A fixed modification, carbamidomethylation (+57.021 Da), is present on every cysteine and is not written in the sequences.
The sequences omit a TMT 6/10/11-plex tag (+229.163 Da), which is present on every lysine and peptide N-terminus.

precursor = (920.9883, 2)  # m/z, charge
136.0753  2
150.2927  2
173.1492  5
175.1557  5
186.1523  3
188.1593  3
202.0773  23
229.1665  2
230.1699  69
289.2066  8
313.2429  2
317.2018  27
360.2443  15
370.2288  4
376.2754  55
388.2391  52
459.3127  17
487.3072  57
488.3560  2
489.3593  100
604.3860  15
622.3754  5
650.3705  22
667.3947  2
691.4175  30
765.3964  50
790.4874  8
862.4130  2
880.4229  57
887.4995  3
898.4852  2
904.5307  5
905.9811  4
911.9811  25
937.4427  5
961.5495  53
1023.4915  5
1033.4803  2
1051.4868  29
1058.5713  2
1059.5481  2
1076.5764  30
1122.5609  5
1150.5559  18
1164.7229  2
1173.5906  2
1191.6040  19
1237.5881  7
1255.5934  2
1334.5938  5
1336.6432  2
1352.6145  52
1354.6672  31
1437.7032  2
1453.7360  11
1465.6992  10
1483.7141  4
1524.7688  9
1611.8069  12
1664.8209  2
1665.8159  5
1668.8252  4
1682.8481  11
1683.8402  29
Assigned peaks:
376.2754: y1+
489.3593: y2+
604.3860: y3+
691.4175: y4+
790.4874: y5+
904.5307: y6+
961.5495: y7+
1076.5764: y8+
1191.6040: y9+
1354.6672: y10+
1453.7360: y11+
1524.7688: y12+
317.2018: b1+
388.2391: b2+
487.3072: b3+
650.3705: b4+
765.3964: b5+
880.4229: b6+
937.4427: b7+
1051.4868: b8+
1150.5559: b9+
1237.5881: b10+
1352.6145: b11+
1465.6992: b12+
887.4995: y6-NH3+
1058.5713: y8-H2O+
1059.5481: y8-NH3+
1173.5906: y9-H2O+
370.2288: b2-H2O+
862.4130: b6-H2O+
1033.4803: b8-H2O+
1334.5938: b11-H2O+
289.2066: a1+
360.2443: a2+
459.3127: a3+
622.3754: a4+
1023.4915: a8+
1122.5609: a9+
1437.7032: a12+
911.9811: p-H2O++
136.0753: Imm-Y
230.1699: whole tag
Leading candidate: SAVYDDGNVSDIK - 99%
Theoretical neutral mass: 1839.9620 Da; Mass error: +0.0 ppm; Matched intensity: 88%; Cleavages seen: 12 of 12; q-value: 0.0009; Observed mass: 1839.962 Da; Termini: one end was not made by the enzyme; Order taken from the database: none

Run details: Species sampled: Chryseobacterium sp. P567. For digestion, trypsin was used. How were the spectra acquired? On Orbitrap Exploris 480, using HCD.